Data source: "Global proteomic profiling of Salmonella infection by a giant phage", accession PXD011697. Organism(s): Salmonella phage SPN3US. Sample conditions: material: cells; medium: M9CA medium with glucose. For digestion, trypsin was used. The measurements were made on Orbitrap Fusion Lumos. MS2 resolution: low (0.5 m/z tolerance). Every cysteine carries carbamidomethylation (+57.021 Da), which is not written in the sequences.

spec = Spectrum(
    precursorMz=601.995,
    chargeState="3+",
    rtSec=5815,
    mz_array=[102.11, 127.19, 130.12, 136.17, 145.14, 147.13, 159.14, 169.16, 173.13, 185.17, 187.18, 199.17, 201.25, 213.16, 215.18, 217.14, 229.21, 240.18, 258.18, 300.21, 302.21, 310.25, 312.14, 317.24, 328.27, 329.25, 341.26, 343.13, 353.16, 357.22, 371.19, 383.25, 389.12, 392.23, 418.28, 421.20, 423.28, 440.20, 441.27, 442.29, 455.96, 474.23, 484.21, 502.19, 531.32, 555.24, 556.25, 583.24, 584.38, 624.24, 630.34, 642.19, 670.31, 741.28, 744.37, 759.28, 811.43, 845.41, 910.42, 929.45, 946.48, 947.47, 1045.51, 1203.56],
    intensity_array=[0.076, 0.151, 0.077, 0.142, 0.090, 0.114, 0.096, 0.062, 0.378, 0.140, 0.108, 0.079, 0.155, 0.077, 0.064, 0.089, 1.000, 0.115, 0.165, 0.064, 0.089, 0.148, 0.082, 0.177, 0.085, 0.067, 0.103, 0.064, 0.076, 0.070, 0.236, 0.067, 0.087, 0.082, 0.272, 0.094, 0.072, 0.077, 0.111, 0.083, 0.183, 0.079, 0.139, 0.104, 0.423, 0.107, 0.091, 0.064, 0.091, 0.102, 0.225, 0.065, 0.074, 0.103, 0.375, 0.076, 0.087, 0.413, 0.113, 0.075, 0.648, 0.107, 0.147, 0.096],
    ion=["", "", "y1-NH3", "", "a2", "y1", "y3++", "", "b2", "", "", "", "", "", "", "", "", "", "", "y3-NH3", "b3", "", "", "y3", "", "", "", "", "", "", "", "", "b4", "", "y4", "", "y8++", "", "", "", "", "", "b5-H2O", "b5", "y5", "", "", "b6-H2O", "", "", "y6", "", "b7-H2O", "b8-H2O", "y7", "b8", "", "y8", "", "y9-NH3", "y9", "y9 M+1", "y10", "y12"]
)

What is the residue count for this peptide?
Length: 18 residues.

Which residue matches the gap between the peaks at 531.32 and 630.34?
Peak-to-peak difference 99.02; matches valine (V), residue mass 99.07.

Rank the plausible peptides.
GDESLVSAVTTNVLTGLK [very strong, 99%]

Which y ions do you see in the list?
y1, y3, y4, y5, y6, y7, y8, y9, y10 and y12.

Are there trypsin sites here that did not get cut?
None were missed.